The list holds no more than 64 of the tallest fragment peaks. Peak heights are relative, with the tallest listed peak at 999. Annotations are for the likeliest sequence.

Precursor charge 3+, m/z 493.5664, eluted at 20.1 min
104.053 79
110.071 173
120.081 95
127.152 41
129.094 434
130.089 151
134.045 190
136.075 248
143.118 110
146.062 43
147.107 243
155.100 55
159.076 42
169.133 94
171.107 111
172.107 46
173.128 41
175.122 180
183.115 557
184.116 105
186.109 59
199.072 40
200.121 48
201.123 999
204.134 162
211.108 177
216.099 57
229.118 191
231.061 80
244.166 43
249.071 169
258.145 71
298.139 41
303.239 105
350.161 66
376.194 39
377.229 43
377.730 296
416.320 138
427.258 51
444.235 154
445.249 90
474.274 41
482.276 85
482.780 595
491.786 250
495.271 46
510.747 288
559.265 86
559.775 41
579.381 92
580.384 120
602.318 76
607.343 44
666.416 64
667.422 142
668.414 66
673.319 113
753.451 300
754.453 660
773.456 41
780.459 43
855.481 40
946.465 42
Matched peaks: {"110.071": "Imm-H", "134.045": "y1", "231.061": "y2-H2O", "249.071": "y2", "376.194": "b7-NH3++", "510.747": "b9++", "559.265": "b10++", "673.319": "b12++"}
Peptide: RKADEAPHDPIDD (probable)
Monoisotopic mass: 1477.6797 Da; Explained intensity: 12%; Bonds covered: 4 of 12; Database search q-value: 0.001; Protein: (wild Malaysian banana) hypothetical protein (GSMUA_349810.1, A0A804HWE8); Observed mass: 1477.677 Da

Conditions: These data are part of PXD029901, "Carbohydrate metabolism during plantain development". The specimen is from Musa AAB Group. Experimental condition: material: fruit pulp; extract: phenol extraction, ammonium acetate precipitation, tryptic digest. Proteins were digested with trypsin. The instrument was Q Exactive.